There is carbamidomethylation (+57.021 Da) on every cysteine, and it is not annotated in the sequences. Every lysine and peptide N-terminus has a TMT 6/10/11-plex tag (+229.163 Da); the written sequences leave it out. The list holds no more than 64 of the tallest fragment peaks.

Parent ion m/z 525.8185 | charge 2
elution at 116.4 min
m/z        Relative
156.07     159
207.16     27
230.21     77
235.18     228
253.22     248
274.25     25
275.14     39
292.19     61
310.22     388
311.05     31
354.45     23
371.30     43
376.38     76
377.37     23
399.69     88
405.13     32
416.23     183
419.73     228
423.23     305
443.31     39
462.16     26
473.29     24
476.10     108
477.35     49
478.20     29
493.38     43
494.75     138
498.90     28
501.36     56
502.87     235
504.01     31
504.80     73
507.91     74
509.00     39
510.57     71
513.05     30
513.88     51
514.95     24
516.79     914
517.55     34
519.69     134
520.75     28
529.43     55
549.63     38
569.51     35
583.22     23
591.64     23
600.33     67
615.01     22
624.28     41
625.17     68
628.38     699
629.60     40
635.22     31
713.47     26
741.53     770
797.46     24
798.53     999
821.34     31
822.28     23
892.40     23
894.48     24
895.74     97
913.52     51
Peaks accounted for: {"156.07": "y1", "253.22": "y2", "310.22": "y3", "423.23": "y4", "416.23": "b1", "529.43": "b2", "628.38": "b3", "741.53": "b4", "798.53": "b5", "895.74": "b6", "235.18": "y2-H2O", "292.19": "y3-H2O", "501.36": "a2", "600.33": "a3", "713.47": "a4", "516.79": "precursor-H2O++"}
Match: WLVIGPH, 0.99
PTMs: only the fixed ones | Theoretical neutral mass: 1049.6225 Da | Error: -0.0 ppm | Explained intensity: 68% | Organism: Paratrimastix pyriformis

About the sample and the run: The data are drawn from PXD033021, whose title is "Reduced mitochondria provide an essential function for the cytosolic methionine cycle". Sample: Paratrimastix pyriformis. Proteolytic enzyme: trypsin. Measured on Orbitrap Fusion (CID). MS2 resolution: low (0.5 m/z tolerance).